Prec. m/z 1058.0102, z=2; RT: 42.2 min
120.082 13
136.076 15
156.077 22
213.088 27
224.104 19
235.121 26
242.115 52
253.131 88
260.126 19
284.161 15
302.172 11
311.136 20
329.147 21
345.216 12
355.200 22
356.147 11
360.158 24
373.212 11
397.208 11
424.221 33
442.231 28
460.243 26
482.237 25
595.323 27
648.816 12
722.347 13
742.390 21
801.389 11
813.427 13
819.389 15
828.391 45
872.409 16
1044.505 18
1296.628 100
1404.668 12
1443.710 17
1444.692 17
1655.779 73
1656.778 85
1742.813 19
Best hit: ASTLSPDFPEQQ[+0.9840]AFLTQPH, probability 50%; alternatively ASTLSPDFPEQ[+0.9840]QAFLTQPH, probability 45%
Source protein: E3 ubiquitin-protein ligase rififylin (RFFL, Q8WZ73) | Position in protein: 148-166 | Organism: Homo sapiens | Observed mass: 2114.006 Da
Assigned peaks for the first candidate:
120.082 13 F immonium
136.076 15 n/a
156.077 22 y1
213.088 27 int PD
224.104 19 n/a
235.121 26 y2-18
242.115 52 b3-18
253.131 88 y2
260.126 19 b3
284.161 15 int STL-18
302.172 11 int STL
311.136 20 n/a
329.147 21 int QQ[+0.9840]A
345.216 12 a4
355.200 22 b4-18
356.147 11 n/a
360.158 24 int PDF
373.212 11 b4
397.208 11 n/a
424.221 33 n/a
442.231 28 b5-18
460.243 26 b5
482.237 25 y4
595.323 27 y5
648.816 12 y11^2
722.347 13 y12^2
742.390 21 y6
801.389 11 b8-18
813.427 13 y7
819.389 15 b8
828.391 45 y14^2
872.409 16 n/a
1044.505 18 n/a
1296.628 100 y11
1404.668 12 n/a
1443.710 17 y12
1444.692 17 n/a
1655.779 73 y14
1656.778 85 y14 iso1
1742.813 19 y15

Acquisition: Sample: Homo sapiens. Ion dissociation was performed by HCD.